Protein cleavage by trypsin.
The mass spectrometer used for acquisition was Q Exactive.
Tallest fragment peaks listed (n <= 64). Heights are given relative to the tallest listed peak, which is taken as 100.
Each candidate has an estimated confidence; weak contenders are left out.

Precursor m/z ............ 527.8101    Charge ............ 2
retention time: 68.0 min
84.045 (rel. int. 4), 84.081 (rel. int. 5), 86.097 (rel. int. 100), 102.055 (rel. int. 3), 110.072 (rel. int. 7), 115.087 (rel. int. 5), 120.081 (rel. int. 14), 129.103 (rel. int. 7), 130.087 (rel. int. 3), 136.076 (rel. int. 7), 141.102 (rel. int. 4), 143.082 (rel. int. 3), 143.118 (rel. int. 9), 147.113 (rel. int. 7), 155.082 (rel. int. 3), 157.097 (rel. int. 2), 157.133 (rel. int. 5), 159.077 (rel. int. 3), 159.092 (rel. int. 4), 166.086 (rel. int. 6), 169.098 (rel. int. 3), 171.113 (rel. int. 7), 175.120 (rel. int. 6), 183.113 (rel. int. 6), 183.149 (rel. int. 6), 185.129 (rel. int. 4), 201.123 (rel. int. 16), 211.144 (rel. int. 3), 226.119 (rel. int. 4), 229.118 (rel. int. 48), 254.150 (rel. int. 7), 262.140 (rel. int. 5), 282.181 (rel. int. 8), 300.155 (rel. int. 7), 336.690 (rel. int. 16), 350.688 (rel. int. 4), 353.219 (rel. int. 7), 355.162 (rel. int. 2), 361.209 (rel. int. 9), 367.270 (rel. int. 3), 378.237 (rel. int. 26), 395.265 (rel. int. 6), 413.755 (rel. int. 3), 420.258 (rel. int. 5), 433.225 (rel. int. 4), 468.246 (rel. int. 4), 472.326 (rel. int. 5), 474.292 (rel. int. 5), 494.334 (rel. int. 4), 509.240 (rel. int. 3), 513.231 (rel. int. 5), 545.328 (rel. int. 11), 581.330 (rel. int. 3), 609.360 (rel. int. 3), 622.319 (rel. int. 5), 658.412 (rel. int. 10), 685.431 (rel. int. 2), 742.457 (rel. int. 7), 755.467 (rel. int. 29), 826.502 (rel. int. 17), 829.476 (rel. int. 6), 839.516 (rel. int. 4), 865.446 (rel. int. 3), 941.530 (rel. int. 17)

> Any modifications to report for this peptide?
No modifications to list.

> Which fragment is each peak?
ion	m/z
y1	147.113
y2	262.140
y3	361.209
y4	474.292
y5	545.328
y6	658.412
y7	755.467
y7^2	378.237
y8	826.502
y8^2	413.755
y9	941.530
b2	229.118
b3	300.155
b6	581.330
y1-18	129.103
y1-17	130.087
a2	201.123
int AP-28	141.102
int LA-28	157.133
int AP	169.098
int PL-28	183.149
int LA	185.129
int PL	211.144
int APL	282.181
int APLA	353.219
int PLAI	395.265
int PLAIV	494.334
int PLAIVD	609.360
imm. K-17	84.081
imm. L/I	86.097

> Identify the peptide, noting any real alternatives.
#1 IDAPLAIVDK, 0.99

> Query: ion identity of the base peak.
At m/z 86.097 the ion is imm. L/I, which denotes the immonium ion of leucine or isoleucine.